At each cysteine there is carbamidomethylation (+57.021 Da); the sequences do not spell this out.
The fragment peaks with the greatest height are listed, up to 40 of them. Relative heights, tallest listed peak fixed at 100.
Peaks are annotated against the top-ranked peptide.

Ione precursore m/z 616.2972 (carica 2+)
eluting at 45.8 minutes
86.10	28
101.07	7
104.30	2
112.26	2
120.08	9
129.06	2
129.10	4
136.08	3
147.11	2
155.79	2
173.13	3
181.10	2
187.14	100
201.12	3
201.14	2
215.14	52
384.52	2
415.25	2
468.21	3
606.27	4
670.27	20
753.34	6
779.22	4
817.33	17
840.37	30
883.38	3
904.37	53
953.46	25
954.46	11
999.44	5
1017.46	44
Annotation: 86.10: immonium L/I | 120.08: immonium F | 129.10: y1-18 | 147.11: y1 | 173.13: int LS-28 | 187.14: a2 | 201.12: int LS | 215.14: b2 | 415.25: b4 | 468.21: y4 | 606.27: y6-64 | 670.27: y6 | 753.34: y7-64 | 817.33: y7 | 840.37: y8-64 | 904.37: y8 | 999.44: y9-18 | 1017.46: y9
First choice: TLLSFSDM[+15.9949]SSK - 99%
Theoretical neutral mass: 1230.5802 Da; Precursor error: -0.3 ppm; Share of listed intensity explained: 86%; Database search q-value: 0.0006; Species: Paramecium tetraurelia; Neutral mass: 1230.580 Da; Residues whose order the peaks leave open: T1-L2, S6-D7, M8-S10

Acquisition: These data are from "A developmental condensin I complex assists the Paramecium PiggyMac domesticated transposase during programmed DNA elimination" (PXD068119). The sample analysed here came from Paramecium tetraurelia. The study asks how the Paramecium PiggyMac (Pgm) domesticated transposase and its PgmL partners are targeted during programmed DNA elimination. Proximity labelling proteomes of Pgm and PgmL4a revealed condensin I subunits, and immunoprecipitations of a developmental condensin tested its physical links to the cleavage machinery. Proteins were cut into peptides with trypsin. The instrument used was timsTOF Pro 2.